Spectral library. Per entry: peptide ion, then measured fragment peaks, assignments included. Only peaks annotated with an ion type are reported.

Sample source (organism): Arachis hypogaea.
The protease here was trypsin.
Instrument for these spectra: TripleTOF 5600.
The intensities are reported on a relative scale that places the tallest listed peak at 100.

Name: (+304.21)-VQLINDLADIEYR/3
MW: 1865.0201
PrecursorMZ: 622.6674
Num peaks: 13
136.08 100 immonium Y
158.09 23 y1-NH3+
175.12 47 y1+
343.16 16 int. IND
404.28 76 b1+
467.22 27 y3+
504.34 21 a2+
532.34 43 b2+
645.41 58 b3+
695.32 20 y5+
766.38 39 y6+
879.44 21 y7+
1108.51 42 y9+
Estimated confidence: secure, 99%

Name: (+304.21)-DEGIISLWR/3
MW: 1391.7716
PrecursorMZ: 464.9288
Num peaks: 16
158.09 13 y1-NH3+
159.09 76 immonium W
175.12 34 y1+
344.17 26 y2-NH3+
361.20 21 y2+
420.24 96 b1+
457.26 6 y3-NH3+
521.29 11 a2+
561.31 100 y4+
578.30 7 a3+
606.29 98 b3+
656.38 5 y5-H2O+
657.37 4 y5-NH3+
674.39 81 y5+
691.39 14 a4+
719.40 16 b4+
Estimated confidence: secure, 98%

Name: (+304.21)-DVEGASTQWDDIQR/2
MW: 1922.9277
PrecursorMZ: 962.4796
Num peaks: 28
159.09 4 immonium W
175.12 21 y1+
286.15 13 y2-NH3+
303.17 9 y2+
305.21 7 tag ion
399.24 4 y3-NH3+
416.26 32 y3+
420.24 100 b1+
519.30 27 b2+
620.34 6 a3+
646.31 6 y5+
648.35 43 b3+
705.36 16 b4+
776.42 16 b5+
832.41 7 y6+
845.44 5 b6-H2O+
863.43 10 b6+
953.47 9 parent-H2O++
953.97 15 parent-NH3++
960.45 10 y7+
1061.51 7 y8+
1092.53 11 b8+
1148.51 7 y9+
1276.58 38 y11+
1278.64 10 b9+
1387.60 5 y12-H2O+
1393.67 6 b10+
1405.63 19 y12+
Estimated confidence: secure, 99%

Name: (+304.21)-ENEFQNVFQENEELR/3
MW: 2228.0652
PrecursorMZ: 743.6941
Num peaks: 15
158.09 18 y1-NH3+
175.12 41 y1+
288.20 36 y2+
434.25 49 b1+
548.29 50 b2+
649.34 27 a3+
660.33 41 y5+
677.34 14 b3+
789.37 37 y6+
824.41 19 b4+
917.42 26 y7+
952.45 26 b5+
1064.48 100 y8+
1066.51 17 b6+
1277.60 16 y10+
Estimated confidence: secure, 99%